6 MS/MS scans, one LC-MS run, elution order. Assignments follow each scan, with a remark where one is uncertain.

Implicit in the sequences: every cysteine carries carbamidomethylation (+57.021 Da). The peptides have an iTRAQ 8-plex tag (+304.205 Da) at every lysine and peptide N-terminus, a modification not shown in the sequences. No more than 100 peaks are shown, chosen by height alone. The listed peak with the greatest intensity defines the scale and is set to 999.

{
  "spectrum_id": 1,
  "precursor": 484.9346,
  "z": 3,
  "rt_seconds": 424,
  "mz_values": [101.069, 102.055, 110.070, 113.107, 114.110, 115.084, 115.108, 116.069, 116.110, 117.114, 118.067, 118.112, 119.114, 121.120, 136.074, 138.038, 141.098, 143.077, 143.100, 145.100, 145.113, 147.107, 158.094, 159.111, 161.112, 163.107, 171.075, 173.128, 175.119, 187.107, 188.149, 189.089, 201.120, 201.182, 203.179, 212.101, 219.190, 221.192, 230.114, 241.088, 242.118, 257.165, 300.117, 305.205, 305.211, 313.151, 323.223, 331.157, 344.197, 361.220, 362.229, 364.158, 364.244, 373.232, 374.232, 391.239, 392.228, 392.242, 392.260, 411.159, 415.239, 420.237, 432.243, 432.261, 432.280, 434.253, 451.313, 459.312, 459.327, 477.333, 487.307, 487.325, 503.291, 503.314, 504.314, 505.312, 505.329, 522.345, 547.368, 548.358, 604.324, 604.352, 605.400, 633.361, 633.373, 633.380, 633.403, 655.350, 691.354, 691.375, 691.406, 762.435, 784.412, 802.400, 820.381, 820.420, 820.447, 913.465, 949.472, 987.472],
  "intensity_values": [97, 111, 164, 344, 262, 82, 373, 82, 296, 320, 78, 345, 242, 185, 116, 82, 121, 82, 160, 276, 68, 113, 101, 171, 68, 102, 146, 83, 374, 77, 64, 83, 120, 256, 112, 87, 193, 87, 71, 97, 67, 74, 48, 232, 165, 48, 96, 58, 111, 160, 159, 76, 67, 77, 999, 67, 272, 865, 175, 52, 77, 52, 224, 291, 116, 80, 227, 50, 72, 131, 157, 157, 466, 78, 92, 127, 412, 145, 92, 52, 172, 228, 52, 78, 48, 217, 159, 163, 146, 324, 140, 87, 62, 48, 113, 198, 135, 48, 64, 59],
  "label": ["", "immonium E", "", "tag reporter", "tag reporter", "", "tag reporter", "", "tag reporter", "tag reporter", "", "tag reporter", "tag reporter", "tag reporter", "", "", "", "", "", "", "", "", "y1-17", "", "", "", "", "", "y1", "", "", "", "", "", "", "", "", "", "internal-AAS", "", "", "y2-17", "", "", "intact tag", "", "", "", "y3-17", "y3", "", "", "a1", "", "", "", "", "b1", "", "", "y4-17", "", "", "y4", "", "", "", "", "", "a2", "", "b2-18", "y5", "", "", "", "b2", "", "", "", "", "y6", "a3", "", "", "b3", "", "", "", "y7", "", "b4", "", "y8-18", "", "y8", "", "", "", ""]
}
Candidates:
1. SIQESTAASVR (prob. 99%)
Formula: C53[13C]7H105N18[15N]O22; Calculated monoisotopic mass: 1451.7887 Da

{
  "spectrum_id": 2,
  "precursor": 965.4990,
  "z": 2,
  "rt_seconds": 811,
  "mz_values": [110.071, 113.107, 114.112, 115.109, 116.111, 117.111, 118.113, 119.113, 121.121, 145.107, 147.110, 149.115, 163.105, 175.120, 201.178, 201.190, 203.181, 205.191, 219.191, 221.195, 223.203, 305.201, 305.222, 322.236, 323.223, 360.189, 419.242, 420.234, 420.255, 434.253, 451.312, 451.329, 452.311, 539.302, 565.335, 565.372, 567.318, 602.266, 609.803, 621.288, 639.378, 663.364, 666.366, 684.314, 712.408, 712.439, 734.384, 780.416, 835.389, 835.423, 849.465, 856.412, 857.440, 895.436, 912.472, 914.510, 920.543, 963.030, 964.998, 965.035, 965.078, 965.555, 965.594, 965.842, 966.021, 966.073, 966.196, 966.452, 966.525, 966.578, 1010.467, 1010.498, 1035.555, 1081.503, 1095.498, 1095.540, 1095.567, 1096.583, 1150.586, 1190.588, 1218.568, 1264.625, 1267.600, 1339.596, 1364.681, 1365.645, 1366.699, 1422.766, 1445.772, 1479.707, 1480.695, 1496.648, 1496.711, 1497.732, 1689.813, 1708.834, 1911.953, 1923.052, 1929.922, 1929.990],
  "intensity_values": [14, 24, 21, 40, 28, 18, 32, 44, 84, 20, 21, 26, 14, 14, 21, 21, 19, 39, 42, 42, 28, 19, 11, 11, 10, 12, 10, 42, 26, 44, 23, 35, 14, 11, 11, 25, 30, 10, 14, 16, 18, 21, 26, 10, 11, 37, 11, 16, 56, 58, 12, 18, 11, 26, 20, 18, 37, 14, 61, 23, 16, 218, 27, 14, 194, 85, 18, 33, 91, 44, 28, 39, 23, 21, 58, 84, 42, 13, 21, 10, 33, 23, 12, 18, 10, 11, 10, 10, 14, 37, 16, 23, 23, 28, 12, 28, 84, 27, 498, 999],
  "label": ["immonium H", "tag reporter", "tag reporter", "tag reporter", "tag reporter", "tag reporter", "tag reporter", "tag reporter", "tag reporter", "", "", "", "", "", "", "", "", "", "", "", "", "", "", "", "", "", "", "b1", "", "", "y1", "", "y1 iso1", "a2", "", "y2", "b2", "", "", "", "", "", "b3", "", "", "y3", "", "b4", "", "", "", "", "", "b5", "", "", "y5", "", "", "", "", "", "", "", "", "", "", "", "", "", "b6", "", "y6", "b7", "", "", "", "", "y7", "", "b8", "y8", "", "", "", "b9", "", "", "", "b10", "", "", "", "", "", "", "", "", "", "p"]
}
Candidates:
1. DFVNDDAHFNK (prob. 90%)
Formula: C72[13C]14H128N22[15N]2O26; Calculated monoisotopic mass: 1928.9842 Da

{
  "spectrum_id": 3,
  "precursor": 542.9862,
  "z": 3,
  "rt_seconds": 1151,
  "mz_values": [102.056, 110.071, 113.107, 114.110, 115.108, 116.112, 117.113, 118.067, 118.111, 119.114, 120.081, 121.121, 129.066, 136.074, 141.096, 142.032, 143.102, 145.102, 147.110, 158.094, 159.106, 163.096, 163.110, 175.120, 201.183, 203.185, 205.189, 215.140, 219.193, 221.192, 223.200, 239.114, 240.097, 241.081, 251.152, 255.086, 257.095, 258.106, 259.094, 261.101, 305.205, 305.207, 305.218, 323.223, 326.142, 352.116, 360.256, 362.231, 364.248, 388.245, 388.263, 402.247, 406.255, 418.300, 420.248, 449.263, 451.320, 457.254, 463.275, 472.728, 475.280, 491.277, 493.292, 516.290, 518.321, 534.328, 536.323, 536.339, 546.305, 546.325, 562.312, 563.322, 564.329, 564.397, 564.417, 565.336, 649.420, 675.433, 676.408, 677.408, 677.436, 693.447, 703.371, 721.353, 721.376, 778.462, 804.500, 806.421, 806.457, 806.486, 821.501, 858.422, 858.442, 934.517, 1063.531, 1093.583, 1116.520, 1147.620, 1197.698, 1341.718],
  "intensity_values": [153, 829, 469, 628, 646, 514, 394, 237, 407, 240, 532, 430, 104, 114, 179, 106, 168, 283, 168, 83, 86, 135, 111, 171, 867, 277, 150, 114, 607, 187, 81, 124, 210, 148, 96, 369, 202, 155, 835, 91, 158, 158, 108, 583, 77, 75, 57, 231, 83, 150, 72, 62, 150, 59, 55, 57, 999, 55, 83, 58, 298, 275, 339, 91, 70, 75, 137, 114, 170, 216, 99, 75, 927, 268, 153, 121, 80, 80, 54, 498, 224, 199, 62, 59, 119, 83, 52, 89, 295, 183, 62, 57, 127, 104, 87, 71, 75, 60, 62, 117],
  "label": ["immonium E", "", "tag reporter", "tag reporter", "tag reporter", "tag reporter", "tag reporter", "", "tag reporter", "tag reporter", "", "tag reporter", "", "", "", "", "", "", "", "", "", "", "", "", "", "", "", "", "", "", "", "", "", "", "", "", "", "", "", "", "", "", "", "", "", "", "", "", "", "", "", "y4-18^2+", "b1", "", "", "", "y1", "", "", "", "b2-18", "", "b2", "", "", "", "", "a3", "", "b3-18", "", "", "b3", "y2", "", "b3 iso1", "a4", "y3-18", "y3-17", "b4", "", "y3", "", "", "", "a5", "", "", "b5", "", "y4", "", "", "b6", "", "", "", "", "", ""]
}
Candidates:
1. TSALEQELK (prob. 99%)
Formula: C57[13C]14H123N17[15N]2O23; Calculated monoisotopic mass: 1625.9450 Da

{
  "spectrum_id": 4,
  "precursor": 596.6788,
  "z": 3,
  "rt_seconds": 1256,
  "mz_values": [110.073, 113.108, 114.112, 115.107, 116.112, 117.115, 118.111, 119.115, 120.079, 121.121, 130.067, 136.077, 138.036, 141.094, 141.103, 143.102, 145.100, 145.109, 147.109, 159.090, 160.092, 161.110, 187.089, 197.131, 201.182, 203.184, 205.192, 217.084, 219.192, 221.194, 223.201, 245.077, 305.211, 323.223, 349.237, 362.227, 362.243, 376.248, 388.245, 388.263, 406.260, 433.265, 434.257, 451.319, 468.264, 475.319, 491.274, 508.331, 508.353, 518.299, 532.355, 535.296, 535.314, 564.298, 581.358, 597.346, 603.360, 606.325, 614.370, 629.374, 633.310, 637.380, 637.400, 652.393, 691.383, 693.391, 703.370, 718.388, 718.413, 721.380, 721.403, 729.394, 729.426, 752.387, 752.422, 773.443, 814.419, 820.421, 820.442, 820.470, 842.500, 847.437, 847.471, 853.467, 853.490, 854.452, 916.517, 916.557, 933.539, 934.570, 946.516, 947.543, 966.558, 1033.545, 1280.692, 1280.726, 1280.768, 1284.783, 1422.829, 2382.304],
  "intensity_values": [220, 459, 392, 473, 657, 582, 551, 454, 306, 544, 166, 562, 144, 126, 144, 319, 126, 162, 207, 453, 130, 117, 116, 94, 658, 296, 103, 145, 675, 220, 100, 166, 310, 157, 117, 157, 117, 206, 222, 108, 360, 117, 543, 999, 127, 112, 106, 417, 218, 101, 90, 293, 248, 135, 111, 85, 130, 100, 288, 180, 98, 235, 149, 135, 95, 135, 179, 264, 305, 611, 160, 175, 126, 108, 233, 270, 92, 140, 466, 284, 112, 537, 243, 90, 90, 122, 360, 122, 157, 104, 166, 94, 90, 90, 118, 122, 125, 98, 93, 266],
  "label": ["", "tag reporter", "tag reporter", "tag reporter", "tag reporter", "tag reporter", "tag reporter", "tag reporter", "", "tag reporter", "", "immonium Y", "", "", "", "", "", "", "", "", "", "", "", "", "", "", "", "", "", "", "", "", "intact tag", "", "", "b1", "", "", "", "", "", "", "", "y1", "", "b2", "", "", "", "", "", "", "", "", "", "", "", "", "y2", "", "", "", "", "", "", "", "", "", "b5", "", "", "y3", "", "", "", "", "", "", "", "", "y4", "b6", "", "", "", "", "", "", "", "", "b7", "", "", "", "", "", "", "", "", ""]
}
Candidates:
1. GLGADEVLDYK (prob. 90%)
Formula: C66[13C]14H130N18[15N]2O25; Calculated monoisotopic mass: 1786.9926 Da

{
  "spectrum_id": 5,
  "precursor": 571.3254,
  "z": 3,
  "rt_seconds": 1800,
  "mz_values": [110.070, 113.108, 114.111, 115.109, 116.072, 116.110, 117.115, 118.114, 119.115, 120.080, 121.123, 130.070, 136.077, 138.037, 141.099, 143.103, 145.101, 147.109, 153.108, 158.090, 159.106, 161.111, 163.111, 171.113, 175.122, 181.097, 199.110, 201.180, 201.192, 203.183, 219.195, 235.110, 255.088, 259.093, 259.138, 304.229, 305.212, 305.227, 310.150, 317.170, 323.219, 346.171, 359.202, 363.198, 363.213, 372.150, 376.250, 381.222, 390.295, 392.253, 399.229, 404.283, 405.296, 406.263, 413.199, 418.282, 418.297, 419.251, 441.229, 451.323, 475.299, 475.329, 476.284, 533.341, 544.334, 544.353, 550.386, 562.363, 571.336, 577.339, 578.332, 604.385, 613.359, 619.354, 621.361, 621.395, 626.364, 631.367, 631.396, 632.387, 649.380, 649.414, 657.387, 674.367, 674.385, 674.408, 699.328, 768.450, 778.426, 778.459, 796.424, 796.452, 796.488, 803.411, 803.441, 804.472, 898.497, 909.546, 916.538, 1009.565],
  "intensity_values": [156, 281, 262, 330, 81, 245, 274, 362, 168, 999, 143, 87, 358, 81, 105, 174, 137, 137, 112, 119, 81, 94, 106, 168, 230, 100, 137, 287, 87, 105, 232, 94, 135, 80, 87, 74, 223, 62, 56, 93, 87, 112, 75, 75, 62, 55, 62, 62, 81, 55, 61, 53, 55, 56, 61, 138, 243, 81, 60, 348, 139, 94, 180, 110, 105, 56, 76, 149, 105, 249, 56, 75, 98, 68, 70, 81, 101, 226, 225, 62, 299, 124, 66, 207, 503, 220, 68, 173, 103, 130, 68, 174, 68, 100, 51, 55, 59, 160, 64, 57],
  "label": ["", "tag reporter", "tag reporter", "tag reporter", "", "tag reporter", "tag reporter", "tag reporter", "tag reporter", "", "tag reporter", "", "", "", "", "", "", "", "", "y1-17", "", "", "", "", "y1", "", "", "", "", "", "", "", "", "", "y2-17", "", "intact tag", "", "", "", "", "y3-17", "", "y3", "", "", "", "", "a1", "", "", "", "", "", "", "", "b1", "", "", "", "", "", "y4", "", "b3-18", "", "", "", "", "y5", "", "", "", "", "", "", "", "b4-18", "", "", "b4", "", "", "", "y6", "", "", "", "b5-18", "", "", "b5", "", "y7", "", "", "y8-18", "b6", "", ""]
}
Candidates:
1. LGSSFLEPTISTR (prob. 50%)
2. IGSSFLEPTISTR (prob. 50%)
These differ only by I and L, which have the same mass.

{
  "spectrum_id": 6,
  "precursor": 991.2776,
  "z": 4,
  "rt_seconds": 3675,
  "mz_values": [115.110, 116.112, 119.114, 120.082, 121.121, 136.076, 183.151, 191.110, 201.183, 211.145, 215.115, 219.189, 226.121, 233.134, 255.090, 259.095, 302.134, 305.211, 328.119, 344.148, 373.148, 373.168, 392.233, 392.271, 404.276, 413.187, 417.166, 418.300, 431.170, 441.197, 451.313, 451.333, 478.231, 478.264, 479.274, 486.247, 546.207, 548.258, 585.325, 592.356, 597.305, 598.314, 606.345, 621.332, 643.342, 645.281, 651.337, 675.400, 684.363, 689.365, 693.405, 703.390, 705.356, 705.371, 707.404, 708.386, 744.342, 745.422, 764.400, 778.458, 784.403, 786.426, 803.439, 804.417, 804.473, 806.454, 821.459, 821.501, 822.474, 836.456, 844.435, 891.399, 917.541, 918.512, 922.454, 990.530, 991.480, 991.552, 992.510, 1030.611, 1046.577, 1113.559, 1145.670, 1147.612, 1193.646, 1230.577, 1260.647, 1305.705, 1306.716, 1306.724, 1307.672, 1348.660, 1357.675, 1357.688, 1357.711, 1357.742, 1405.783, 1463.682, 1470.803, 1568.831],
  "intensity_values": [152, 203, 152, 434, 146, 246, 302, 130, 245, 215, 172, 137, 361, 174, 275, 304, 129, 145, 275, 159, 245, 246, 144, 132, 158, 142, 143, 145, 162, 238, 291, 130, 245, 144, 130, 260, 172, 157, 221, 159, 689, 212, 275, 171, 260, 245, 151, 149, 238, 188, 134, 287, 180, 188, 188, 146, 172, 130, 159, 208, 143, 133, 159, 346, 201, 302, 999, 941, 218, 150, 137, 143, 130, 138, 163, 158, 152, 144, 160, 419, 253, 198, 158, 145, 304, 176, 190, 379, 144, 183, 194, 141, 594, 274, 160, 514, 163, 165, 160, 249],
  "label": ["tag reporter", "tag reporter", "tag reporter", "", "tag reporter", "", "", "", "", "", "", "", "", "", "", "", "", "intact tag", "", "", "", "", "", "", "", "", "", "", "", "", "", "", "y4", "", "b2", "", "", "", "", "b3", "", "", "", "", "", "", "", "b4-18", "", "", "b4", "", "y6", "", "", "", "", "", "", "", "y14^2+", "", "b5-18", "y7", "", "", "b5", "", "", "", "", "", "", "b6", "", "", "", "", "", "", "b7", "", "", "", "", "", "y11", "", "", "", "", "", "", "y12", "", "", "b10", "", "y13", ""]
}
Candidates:
1. SSLTQPQM(+15.99)LVVSDLDDVFVPLPDDLLVNLSESR (prob. 90%)
Formula: C167[13C]7H285N42[15N]O59S; Calculated monoisotopic mass: 3961.0549 Da

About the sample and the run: The sample analysed here came from Arachis hypogaea. Protease: trypsin. Which instrument? TripleTOF 5600.